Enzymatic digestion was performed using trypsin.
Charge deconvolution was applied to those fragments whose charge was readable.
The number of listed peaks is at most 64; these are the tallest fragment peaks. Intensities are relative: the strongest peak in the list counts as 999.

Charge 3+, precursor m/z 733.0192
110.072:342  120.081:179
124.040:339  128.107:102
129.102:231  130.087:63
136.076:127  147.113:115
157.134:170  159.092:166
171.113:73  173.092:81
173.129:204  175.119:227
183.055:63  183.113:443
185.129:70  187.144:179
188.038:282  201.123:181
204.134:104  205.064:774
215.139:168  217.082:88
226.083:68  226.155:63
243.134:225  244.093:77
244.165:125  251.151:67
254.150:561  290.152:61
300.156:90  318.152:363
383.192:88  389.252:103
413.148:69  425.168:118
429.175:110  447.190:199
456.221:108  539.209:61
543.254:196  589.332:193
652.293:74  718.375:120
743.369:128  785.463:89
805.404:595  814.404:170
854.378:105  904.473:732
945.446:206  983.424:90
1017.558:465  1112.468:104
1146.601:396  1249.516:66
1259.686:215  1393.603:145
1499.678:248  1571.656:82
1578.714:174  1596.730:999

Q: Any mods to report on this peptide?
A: None.

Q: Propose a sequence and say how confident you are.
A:
1) VTAIDTPPDDNIMASISHDGK: 99%

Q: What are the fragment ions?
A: 147.113 = y1 | 204.134 = y2 | 456.221 = y4 | 543.254 = y5 | 743.369 = y7 | 814.404 = y8 | 945.446 = y9 | 1499.678 = y14 | 1596.730 = y15 | 201.123 = b2 | 129.102 = y1-H2O | 130.087 = y1-NH3 | 1578.714 = y15-H2O | 183.113 = b2-H2O | 254.150 = b3-H2O | 173.129 = a2 | 244.165 = a3 | 300.156 = internal-AID | 425.168 = internal-PPDD | 539.209 = internal-PPDDN | 652.293 = internal-PPDDNI | 110.072 = H immonium

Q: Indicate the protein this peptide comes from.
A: Angio-associated migratory cell protein (LOC118273124, A0A2H1WXL3, Spodoptera frugiperda), residues 244 to 264.